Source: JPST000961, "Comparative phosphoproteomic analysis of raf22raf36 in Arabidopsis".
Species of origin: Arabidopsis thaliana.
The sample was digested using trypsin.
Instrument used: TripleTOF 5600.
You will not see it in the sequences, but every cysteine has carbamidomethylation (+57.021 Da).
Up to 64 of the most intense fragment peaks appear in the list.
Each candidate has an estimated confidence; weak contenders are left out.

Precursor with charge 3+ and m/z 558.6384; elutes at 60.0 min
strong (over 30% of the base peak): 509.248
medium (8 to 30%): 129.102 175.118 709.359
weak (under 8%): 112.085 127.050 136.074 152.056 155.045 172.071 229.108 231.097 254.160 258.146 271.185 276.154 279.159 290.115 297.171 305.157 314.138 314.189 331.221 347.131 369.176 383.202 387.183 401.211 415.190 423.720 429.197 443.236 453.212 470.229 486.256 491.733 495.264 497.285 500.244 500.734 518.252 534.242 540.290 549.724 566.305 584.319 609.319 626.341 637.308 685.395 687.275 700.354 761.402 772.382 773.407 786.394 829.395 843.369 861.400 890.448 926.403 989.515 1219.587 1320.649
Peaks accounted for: 129.102 [b2++]; 258.146 [y2-H2O+]; 276.154 [y2+]; 387.183 [y3-H2O+]; 486.256 [y8-H2O++]; 495.264 [y8++]; 534.242 [y4+]; 626.341 [b11-H2O++]; 685.395 [b6+]; 700.354 [y12-H2O++]; 709.359 [y12++]; 761.402 [y6+]; 773.407 [y13++]; 890.448 [y7+]; 989.515 [y8+]; 1219.587 [y10+]; 1320.649 [y11+]
ID: KKPTTEVEVKEEEK
How sure: 99%
Lower-ranked matches: -
Modifications: none
Bond coverage: 9 of 13
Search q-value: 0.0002
Precursor neutral mass: 1672.893 Da
Order not shown by the fragments: T5-E6, V9-K10, E13-K14